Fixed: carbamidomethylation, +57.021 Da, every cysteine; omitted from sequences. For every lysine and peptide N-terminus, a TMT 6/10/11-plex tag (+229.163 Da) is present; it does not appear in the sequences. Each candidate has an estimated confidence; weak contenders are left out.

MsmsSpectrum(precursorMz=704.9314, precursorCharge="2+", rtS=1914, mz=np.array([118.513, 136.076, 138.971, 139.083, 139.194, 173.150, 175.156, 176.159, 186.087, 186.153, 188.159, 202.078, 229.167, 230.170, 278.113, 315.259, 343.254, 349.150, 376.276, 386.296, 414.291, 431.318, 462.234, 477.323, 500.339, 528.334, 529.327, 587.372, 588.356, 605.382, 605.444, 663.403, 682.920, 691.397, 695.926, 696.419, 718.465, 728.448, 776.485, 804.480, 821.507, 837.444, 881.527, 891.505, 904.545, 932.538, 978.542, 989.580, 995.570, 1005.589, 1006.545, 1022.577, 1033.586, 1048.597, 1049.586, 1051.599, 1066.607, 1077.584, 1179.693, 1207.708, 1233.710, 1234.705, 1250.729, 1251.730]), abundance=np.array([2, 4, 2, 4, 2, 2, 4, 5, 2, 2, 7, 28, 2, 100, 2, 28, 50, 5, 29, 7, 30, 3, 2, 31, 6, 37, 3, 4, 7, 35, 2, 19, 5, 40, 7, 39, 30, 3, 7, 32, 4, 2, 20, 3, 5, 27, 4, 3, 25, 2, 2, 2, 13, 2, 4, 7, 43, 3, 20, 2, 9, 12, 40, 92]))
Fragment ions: 376.276 (y1 +K), 477.323 (y2 +T), 605.382 (y3 +Q), 718.465 (y4 +L), 881.527 (y5 +Y), 995.570 (y6 +N), 1066.607 (y7 +A), 343.254 (b1 +L), 414.291 (b2 +A), 528.334 (b3 +N), 691.397 (b4 +Y), 804.480 (b5 +L), 932.538 (b6 +Q), 1033.586 (b7 +T), 587.372 (y3-18), 588.356 (y3-17), 978.542 (y6-17), 1048.597 (y7-18), 1049.586 (y7-17), 315.259 (a1), 386.296 (a2), 500.339 (a3), 663.403 (a4), 776.485 (a5), 904.545 (a6), 1005.589 (a7), 695.926 (p-18(2+)), 696.419 (p-17(2+)), 186.087 (internal AN), 278.113 (internal NY), 349.150 (internal ANY), 462.234 (internal ANYL), 136.076 (immonium Y), 230.170 (whole tag)
First choice: LANYLQTK
Chance of being right: 0.99
Close rivals: nothing close
Error: -0.6 ppm; Protein: Signal recognition particle protein (ffh, A0A1Z3W0T6); Observed mass: 1407.848 Da

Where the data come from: Organism: Chryseobacterium sp. P567. Sample details: strain: WX1; material: cells; time: 24 h; medium: doxycycline degradation medium. Digestion protease: trypsin. Setup: Orbitrap Exploris 480, HCD.